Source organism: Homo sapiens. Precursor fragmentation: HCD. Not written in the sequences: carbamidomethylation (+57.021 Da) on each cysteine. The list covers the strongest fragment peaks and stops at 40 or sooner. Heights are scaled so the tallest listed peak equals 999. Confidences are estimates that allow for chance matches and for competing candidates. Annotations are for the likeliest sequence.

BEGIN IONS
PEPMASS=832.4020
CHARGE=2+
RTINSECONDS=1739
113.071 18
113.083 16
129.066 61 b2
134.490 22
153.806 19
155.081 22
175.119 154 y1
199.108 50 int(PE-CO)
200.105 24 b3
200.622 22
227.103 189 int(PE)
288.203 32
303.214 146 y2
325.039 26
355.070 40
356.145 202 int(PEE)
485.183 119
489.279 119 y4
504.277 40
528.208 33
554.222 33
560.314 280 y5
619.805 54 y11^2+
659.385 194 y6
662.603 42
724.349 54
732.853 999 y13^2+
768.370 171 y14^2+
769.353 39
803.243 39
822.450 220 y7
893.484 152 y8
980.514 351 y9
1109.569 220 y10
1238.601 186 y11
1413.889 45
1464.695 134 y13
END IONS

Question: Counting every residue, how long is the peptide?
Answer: Residue count: 16.

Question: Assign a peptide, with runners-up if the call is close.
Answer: GAAPEEESAYVAGEKR (confidence 99%)

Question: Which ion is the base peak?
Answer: m/z: 732.853 | Ion: y13^2+ | Description: the last 13 residues (PEEESAYVAGEKR), charge 2+